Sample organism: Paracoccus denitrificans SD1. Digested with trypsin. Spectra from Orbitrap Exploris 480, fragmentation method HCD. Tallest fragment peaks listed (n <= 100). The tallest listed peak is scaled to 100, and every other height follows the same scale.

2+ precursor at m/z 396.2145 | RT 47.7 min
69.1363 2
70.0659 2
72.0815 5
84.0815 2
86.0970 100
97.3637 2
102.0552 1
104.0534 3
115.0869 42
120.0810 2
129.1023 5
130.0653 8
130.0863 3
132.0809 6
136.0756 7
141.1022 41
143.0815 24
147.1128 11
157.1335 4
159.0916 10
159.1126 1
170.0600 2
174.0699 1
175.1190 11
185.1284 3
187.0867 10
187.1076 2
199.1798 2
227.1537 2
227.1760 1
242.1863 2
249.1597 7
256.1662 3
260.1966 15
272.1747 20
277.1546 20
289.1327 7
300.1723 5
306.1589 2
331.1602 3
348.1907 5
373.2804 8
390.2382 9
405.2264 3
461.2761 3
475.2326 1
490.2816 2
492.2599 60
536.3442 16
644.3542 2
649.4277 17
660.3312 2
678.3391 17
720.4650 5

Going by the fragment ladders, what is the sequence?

Precursor: m/z 396.2145; charge: 2+; neutral mass: 790.414 Da.

y ions in order from the C-terminus, measured from water plus a proton (19.018):
y1 175.1190: +156.1012 = R
y2 306.1589: +131.0399 = M
y3 405.2264: +99.0675 = V
Interval from the last y ion to the full peptide (MH+): 386.20 = an unread stretch

From a start of one proton (1.007), the b ions read from the N-terminal end:
b2 143.0815: +142.0742 = tentatively A + A
b3 256.1662: +113.0847 = L/I

b 256.1662 plus y 405.2264 differs from the neutral mass plus two protons by 131.04 = M

Putting the steps together: <gap 142.0742>LMVMR. This is not a full sequence. I and L are not distinguished.

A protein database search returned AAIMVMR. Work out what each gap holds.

- AA: calculated 142.074, observed 142.0742
Calculated mass 790.419 Da; observed 790.414 Da.

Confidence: good, 90%
Explained peaks:
86.10,immonium L/I
115.09,a2
143.08,b2
175.12,y1
289.13,y2-NH3
72.08,immonium V
256.17,b3
104.05,immonium M
405.23,y3
306.16,y2
Another precursor seems to contribute: AALYIIK, charge 2, m/z 396.25; its peaks: y1 147.11, y2 260.20, y3 373.28, y4 536.34, y5 649.43, y6 720.47